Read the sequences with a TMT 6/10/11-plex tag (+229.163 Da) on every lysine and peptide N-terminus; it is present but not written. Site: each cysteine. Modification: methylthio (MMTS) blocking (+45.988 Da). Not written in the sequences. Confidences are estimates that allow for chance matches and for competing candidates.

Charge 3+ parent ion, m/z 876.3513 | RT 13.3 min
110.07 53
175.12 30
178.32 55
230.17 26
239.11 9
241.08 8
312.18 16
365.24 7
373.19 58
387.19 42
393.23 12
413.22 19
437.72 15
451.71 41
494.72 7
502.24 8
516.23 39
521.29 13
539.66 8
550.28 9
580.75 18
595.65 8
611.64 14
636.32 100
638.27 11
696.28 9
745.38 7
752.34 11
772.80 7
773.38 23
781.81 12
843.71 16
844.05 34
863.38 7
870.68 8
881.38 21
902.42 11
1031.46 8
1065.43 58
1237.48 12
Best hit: YQDHEEEDDGDS(-h2o)DEDSHTHR [0.65]; YQDHEEEDDGDSD(-h2o)EDSHTHR [0.20]
Measured neutral mass: 2626.032 Da
Peak assignments (first sequence):
110.07 53 immonium H
175.12 30 y1
178.32 55 none
230.17 26 whole tag
239.11 9 int(HT)
241.08 8 none
312.18 16 y2
365.24 7 a1
373.19 58 none
387.19 42 b4^2+
393.23 12 b1
413.22 19 y3
437.72 15 none
451.71 41 b5^2+
494.72 7 none
502.24 8 none
516.23 39 b6^2+
521.29 13 b2
539.66 8 none
550.28 9 y4
580.75 18 b7^2+
595.65 8 none
611.64 14 none
636.32 100 b3
638.27 11 b8^2+
696.28 9 none
745.38 7 a4
752.34 11 y6
772.80 7 b11-H2O^2+
773.38 23 b4
781.81 12 b11^2+
843.71 16 none
844.05 34 none
863.38 7 y7-H2O
870.68 8 parent-NH3^3+
881.38 21 y7
902.42 11 b5
1031.46 8 b6
1065.43 58 y9
1237.48 12 y11

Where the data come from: Biological source: Mus musculus. Recorded for this sample: strain: C57BL/6J; material: quadriceps muscle; extract: TiO2 phosphopeptide enrichment (acetyl-lysine flow-through); sex: female; mixed groups: young, aged, aged + Corylin, pooled reference. The enzyme used for digestion was trypsin. Source instrument: Orbitrap Fusion Lumos.